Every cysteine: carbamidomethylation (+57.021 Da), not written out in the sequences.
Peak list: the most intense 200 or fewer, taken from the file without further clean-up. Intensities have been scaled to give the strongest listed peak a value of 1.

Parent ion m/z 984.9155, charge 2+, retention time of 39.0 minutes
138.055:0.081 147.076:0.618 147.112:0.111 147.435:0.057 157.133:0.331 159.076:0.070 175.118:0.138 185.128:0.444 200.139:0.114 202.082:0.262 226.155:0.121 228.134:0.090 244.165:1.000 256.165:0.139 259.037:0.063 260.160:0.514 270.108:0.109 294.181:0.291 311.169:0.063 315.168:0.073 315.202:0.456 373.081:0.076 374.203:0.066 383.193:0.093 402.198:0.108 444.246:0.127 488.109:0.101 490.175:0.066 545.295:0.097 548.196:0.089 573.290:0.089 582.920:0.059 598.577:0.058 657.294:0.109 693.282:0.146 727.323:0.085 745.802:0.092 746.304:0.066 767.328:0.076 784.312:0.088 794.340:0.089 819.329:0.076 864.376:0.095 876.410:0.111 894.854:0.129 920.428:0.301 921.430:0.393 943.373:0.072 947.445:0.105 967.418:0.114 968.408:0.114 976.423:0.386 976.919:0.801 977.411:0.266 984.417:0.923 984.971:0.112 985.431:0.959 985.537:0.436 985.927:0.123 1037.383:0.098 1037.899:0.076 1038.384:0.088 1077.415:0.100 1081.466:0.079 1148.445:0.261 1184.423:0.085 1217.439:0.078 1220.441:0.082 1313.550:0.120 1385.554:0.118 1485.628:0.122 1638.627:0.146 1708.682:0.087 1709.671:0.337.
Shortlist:
1. [-17.0265]-QNLEGDHNDAAM[+15.9949]ETEAPK: 0.90
Mods: cyclisation to pyroglutamate on the N-terminus and oxidation on M12
Formula: C79H121N23O34S
Precursor error: -0.1 ppm
Share of listed intensity explained: 17%
Backbone bonds with an ion: 7 of 17
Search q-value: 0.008
Order not fixed by the main ion series: Q1-A10, M12-E13
Fragment assignments: 244.165: y2, 315.202: y3, 1148.445: b11, 444.246: y4, 226.155: y2-H2O, 147.112: y1, 657.294: y6-NH3, 1077.415: b10, 545.295: y5, 311.169: a3

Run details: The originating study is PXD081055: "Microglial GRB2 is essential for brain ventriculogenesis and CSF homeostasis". This sample is of Mus musculus origin. Experimental condition: material: whole brain; genotype: wild type (Grb2 fl/fl control). Protease used: trypsin. The peptide ions were fragmented by HCD; the mass spectrometer was Q Exactive Plus.